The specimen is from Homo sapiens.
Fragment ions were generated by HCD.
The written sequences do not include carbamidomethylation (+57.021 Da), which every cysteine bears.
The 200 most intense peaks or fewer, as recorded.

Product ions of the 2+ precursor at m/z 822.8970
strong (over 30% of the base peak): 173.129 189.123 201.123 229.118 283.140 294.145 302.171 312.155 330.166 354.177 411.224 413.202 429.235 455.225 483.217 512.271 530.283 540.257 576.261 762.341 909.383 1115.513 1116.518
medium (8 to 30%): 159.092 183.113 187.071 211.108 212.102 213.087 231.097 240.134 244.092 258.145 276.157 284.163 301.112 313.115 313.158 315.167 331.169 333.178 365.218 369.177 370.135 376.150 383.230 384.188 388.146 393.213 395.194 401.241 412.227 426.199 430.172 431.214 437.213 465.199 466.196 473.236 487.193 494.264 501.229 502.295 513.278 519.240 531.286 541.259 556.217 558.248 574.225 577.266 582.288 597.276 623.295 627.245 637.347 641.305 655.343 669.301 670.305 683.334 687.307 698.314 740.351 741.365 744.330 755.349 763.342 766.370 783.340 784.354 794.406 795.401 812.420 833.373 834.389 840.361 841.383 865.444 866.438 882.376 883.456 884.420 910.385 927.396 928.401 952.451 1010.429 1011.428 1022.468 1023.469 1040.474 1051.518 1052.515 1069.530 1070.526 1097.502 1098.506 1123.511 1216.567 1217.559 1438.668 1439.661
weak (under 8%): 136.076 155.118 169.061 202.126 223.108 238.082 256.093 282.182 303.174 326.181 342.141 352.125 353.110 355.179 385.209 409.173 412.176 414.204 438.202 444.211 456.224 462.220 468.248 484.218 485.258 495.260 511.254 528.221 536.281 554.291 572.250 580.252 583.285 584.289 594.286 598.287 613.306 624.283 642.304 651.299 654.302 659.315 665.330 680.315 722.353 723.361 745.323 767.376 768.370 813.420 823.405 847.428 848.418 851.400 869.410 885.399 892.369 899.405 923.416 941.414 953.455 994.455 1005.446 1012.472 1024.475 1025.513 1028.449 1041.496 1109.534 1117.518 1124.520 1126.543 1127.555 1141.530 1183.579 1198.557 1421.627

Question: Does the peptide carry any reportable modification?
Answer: No.

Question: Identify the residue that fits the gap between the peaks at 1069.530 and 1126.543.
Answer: Delta = 57.013; match: glycine (G) (residue mass 57.021).

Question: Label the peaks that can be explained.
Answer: 189.123 (y2); 276.157 (y3); 333.178 (y4); 462.220 (y5); 519.240 (y6); 576.261 (y7); 762.341 (y8); 833.373 (y9); 1115.513 (y12); 1216.567 (y13); 229.118 (b2); 330.166 (b3); 429.235 (b4); 530.283 (b5); 812.420 (b8); 883.456 (b9); 1069.530 (b10); 1126.543 (b11); 1183.579 (b12); 258.145 (y3-H2O); 315.167 (y4-H2O); 444.211 (y5-H2O); 501.229 (y6-H2O); 558.248 (y7-H2O); 744.330 (y8-H2O); 1097.502 (y12-H2O); 1198.557 (y13-H2O); 211.108 (b2-H2O); 312.155 (b3-H2O); 411.224 (b4-H2O); 512.271 (b5-H2O); 723.361 (b7-H2O); 794.406 (b8-H2O); 865.444 (b9-H2O); 1051.518 (b10-H2O); 1109.534 (b11-NH3); 1438.668 (b15-H2O); 201.123 (a2); 302.171 (a3); 401.241 (a4); 169.061 (internal GE-H2O); 187.071 (internal GE); 212.102 (internal PN); 244.092 (internal GGE); 283.140 (internal PNA); 301.112 (internal GGEG); 354.177 (internal PNAA); 384.188 (internal TPNA); 430.172 (internal WGGE); 540.257 (internal PNAAW); 597.276 (internal PNAAWG); 159.092 (immonium W); 202.126 (a2 isotope); 303.174 (a3 isotope); 313.158 (b3-H2O isotope); 331.169 (b3 isotope); 355.179 (internal PNAA isotope); 412.227 (b4-H2O isotope); 513.278 (b5-H2O isotope); 531.286 (b5 isotope); 541.259 (internal PNAAW isotope); 577.266 (y7 isotope); 763.342 (y8 isotope); 813.420 (b8 isotope); 1052.515 (b10-H2O isotope); 1070.526 (b10 isotope); 1098.506 (y12-H2O isotope); 1116.518 (y12 isotope); 1117.518 (y12 2nd isotope); 1127.555 (b11 isotope); 1439.661 (b15-H2O isotope)

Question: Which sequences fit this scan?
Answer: EVTVTPNAAWGGEGSLG
Reliability: 99%
Next best: none found

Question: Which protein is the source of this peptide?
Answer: Golgi reassembly-stacking protein 1 (GORASP1, Q9BQQ3), residues 175 to 191.

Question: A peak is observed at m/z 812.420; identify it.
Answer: m/z 812.420 is identified as b8, representing the first 8 residues (EVTVTPNA), charge 1+.